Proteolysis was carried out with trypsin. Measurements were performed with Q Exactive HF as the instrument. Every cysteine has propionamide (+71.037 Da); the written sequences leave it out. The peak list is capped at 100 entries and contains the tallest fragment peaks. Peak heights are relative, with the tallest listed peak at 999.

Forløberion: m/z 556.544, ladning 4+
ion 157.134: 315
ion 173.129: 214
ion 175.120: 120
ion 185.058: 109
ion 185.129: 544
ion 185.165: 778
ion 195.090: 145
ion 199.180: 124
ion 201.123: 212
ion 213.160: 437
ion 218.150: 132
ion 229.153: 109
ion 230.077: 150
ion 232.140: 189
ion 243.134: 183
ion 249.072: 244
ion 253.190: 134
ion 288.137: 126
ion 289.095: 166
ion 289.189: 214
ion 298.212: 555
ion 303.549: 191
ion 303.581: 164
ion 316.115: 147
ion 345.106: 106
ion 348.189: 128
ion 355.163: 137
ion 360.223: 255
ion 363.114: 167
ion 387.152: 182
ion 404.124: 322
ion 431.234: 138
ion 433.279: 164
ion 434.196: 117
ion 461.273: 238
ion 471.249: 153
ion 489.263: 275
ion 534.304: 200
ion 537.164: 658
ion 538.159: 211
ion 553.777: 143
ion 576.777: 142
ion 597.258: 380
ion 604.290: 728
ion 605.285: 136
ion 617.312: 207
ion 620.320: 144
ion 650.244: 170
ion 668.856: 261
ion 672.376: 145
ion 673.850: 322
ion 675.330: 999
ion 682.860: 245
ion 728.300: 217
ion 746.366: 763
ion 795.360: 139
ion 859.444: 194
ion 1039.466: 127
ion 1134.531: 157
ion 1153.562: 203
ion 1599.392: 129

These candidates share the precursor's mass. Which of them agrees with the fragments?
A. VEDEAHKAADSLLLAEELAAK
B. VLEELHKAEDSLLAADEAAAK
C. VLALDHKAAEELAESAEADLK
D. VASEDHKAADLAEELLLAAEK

VLEELHKAEDSLLAADEAAAK, listed as B. Matched b and y ion counts: 3 for A, 11 for B, 1 for C and 0 for D.

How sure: near certain
Fragment ions: 185.165 = a2 | 201.123 = y2-NH3 | 213.160 = b2 | 218.150 = y2 | 289.189 = y3 | 298.212 = int(LLA) | 316.115 = int(AED) | 360.223 = y4 | 387.152 = int(AADE) | 471.249 = b4 | 489.263 = y5 | 604.290 = y6 | 617.312 = b11-H2O^2 | 673.850 = b12-H2O^2 | 675.330 = y7 | 682.860 = b12^2 | 746.366 = y8 | 859.444 = y9
Likely also present: GHAELDTAFMYSDGR, 3+, precursor 557.25. Ions: 175.120 = y1 | 195.090 = b2 | 232.140 = y2 | 434.196 = y4 | 597.258 = y5 | 728.300 = y6 | 795.360 = b8